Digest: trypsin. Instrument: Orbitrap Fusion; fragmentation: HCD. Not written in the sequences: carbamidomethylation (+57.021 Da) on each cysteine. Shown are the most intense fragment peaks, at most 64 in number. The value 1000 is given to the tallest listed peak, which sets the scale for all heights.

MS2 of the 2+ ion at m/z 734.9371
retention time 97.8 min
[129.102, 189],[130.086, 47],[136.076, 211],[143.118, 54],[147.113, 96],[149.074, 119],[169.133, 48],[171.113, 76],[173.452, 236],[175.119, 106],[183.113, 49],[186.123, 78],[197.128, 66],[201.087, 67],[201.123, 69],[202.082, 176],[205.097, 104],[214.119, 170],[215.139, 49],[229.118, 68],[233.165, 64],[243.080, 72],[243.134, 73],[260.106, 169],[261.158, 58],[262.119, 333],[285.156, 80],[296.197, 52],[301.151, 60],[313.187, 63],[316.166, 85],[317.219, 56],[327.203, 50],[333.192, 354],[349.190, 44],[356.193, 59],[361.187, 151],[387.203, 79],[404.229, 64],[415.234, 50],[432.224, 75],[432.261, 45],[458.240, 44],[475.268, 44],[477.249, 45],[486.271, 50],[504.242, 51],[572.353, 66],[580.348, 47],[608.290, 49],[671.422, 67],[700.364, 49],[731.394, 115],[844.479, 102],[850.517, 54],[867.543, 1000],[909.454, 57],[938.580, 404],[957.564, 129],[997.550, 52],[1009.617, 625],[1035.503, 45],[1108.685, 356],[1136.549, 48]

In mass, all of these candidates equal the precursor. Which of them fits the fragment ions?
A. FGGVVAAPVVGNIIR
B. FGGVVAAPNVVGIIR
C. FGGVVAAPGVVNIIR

Best fit: A
Matched b and y ions per candidate: 10 for A, 8 for B and 8 for C.

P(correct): 99%
Explained peaks:
867.543  y8
1009.617  y10
938.580  y9
1108.685  y11
333.192  a4
262.119  b3
214.119  int GGV
361.187  b4
175.119  y1
205.097  b2
285.156  int GNI
171.113  int VA
671.422  y6
197.128  int PV
572.353  y5
313.187  int GGVV
143.118  int VA-CO
850.517  y8-NH3
296.197  int PVV
327.203  int GVVA
169.133  int PV-CO
580.348  int PVVGNI
Likely interfering peptide: SNVNVILGDELGIK (2+), giving y1 147.113, b2 202.082, b3 301.151, y3 317.219, y7 731.394, y8 844.479, y9 957.564